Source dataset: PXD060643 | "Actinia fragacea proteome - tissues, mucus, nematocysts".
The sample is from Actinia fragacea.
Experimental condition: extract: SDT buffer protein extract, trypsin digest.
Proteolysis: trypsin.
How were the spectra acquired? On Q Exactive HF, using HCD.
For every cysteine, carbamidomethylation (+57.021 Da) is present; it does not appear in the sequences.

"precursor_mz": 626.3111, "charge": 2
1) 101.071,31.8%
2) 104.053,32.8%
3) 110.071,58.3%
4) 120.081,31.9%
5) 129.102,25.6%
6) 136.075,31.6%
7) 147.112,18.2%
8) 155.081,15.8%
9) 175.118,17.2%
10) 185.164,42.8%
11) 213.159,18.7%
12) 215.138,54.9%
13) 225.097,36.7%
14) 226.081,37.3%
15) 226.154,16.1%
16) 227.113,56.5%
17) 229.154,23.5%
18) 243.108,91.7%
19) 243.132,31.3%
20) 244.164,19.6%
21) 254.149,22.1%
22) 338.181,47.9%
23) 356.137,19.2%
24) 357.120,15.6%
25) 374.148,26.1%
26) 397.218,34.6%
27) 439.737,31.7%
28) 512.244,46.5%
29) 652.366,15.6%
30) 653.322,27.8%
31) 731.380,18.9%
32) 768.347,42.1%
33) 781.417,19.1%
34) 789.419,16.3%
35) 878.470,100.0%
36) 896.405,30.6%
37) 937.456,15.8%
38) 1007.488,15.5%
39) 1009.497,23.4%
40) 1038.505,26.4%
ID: ELLQDSLDYR
Conf.: almost certain
Next best: none close
Formula: C54H86N14O20; Monoisotopic mass: 1250.6143 Da; Explained intensity: 26%; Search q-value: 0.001; Protein match: Alpha-taxilin-like (LOC116286953, A0A6P8GYW7); Position in protein: 254-263; Observed mass: 1250.608 Da; Specificity: one end was not made by the enzyme
Peak identities: immonium Q = 101.071, immonium Y = 136.075, y1 = 175.118, a2 = 215.138, b2 = 243.132, y2 = 338.181, y5 = 653.322, y6 = 768.347, y7 = 896.405, y8 = 1009.497